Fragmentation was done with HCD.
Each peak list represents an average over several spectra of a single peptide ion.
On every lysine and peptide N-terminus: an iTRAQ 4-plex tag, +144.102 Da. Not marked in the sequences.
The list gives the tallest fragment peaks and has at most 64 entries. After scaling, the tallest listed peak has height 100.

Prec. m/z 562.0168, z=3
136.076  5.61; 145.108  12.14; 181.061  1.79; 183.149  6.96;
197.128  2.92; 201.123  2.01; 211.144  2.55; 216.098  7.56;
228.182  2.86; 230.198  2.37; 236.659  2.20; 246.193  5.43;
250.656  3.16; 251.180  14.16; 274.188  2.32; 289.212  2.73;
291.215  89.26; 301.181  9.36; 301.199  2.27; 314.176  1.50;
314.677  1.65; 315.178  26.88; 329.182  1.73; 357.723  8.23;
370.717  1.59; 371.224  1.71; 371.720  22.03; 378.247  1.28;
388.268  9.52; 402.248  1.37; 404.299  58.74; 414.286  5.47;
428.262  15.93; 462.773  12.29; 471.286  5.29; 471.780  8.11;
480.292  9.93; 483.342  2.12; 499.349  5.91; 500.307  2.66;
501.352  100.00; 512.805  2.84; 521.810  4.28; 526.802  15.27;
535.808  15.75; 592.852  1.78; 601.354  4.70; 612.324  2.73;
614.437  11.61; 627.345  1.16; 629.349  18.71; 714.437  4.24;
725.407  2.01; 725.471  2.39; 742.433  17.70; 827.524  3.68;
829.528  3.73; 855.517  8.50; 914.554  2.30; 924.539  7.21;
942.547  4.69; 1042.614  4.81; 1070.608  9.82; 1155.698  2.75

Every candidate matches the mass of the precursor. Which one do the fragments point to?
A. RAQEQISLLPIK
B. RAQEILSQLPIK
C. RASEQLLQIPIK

Result: B, RAQEILSQLPIK.

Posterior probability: 0.99
Marked peaks:
145.108: whole tag
183.149: int. LP-CO
201.123: int. LS
211.144: int. LP
216.098: int. SQ
250.656: b3^2
251.180: y3^2
274.188: y1-NH3
291.215: y1
315.178: b4^2
329.182: int. LSQ
371.720: b5^2
404.299: y2
428.262: b6^2
462.773: b7-H2O^2
471.780: b7^2
483.342: y3-H2O
500.307: b3
501.352: y3
526.802: b8-H2O^2
535.808: b8^2
601.354: a4
612.324: b4-NH3
614.437: y4
629.349: b4
714.437: a5
725.407: b5-NH3
725.471: y5-NH3
742.433: b5
827.524: a6
829.528: y6
855.517: b6
914.554: a7
924.539: b7-H2O
942.547: b7
1042.614: a8
1070.608: b8